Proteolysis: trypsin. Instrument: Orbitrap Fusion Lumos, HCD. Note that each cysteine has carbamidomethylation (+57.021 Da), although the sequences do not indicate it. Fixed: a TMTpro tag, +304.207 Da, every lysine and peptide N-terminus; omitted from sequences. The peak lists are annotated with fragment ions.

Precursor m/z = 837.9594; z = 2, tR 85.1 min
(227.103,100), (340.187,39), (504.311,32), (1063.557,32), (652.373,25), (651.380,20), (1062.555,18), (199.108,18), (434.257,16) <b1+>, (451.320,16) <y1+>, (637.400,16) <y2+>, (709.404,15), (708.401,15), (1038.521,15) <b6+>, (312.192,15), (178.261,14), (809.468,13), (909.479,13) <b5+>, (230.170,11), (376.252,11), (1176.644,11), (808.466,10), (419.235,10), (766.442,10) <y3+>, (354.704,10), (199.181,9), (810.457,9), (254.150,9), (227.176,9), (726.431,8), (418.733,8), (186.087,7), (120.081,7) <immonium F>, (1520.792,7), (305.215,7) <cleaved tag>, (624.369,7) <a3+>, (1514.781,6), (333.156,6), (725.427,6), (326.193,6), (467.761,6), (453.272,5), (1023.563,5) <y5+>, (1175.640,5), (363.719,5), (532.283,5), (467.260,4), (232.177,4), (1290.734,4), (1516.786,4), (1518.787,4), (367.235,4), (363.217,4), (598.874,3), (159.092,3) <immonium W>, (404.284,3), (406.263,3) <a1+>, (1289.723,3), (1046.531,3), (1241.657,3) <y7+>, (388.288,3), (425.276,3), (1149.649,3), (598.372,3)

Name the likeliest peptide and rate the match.
EAFWAEWK
P(correct): 0.99

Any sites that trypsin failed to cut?
None.

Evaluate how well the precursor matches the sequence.
Since the calculated m/z is 837.9604, the error works out to -1.2 ppm.